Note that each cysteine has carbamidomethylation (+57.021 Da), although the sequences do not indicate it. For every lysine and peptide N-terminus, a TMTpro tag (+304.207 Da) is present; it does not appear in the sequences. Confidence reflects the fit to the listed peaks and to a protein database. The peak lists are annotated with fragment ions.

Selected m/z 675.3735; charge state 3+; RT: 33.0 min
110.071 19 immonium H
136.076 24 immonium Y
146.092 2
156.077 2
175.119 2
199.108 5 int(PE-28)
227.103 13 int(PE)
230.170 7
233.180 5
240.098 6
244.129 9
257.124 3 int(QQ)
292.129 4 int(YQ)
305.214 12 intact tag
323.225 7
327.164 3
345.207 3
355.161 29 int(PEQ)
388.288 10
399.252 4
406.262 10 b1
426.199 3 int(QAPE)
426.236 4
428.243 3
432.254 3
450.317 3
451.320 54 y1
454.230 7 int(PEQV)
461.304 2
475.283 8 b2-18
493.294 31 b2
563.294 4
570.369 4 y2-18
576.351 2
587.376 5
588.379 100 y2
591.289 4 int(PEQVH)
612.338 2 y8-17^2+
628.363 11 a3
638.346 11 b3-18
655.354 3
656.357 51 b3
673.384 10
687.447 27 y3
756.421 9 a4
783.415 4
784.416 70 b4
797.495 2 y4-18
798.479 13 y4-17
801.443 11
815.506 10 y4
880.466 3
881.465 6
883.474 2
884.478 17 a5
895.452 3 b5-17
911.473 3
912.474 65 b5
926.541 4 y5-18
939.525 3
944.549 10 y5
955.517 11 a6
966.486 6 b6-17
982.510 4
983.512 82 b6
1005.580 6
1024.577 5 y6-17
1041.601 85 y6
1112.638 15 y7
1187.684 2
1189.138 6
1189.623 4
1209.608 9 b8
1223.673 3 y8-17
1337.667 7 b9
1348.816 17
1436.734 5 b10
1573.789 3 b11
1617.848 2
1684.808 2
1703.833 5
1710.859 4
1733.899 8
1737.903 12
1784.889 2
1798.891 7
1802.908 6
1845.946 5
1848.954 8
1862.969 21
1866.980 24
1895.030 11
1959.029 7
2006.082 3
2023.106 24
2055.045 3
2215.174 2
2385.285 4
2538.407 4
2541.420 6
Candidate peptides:
* TSYQQAPEQVHK (99%)
PTMs: only the fixed ones
Monoisotopic mass: 2023.0984 Da
Mass error: +0.1 ppm
Intensity explained: 72%
Cleavages seen: 11 of 11
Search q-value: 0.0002
Protein's organism: Rattus norvegicus

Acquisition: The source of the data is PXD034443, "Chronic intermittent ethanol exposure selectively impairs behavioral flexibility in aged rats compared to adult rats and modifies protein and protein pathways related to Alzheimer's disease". Source organism: Rattus norvegicus. Experimental condition: material: hippocampus; time: aged (70 weeks old at start); tmt mix: ethanol gavage and water gavage rats; fraction: 23. The proteins had been digested by trypsin. Instrument = Q Exactive HF.